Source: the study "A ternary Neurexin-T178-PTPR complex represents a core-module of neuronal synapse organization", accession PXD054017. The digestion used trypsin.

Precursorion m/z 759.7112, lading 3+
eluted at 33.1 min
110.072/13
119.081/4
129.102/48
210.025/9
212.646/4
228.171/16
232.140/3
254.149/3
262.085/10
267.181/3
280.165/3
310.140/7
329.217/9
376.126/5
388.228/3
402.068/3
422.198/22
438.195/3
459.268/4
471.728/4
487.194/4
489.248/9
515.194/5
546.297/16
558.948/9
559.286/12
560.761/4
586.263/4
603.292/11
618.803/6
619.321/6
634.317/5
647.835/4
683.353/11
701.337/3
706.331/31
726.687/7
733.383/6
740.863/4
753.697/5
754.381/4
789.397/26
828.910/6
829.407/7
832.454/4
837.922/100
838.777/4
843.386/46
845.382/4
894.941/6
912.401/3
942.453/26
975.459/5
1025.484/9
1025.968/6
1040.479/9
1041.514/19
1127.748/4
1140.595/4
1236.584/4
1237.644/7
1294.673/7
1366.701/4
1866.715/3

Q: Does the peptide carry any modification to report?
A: Yes, the peptide is modified: carbamidomethylation on C4 and carbamidomethylation on C16.

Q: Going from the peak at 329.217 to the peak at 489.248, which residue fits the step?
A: Taking the difference yields 160.031, in agreement with cysteine (C) with carbamidomethylation, residue mass 160.031.

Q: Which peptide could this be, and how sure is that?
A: VKTC(+57.02)NPPDAGPVVVHC(+57.02)SAGVGR (99%)

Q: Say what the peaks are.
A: y17^2+ (837.922); y8 (843.386); y7 (706.331); y9 (942.453); y16^2+ (789.397); y8^2+ (422.198); y10 (1041.514); b2 (228.171); y6 (546.297); immonium H (110.072); y14^2+ (683.353); b5 (603.292); internal-TC(+57.02) (262.085); b10 (1040.479); b4 (489.248); y20^2+ (1025.484); b3 (329.217); y12 (1237.644); y17-NH3^2+ (829.407); y21^3+ (726.687); y13 (1294.673); internal-PPD (310.140); y17-H2O^2+ (828.910); b12^2+ (618.803); y18^2+ (894.941); y12^2+ (619.321); parent-H2O^3+ (753.697); internal-TC(+57.02)N (376.126); y15^2+ (740.863); y9^2+ (471.728); y13^2+ (647.835); b12 (1236.584); b11-NH3^2+ (560.761); y5 (459.268); y11 (1140.595); b5-NH3 (586.263); y2 (232.140); internal-PPDAG (438.195); y4 (388.228); internal-GPV (254.149)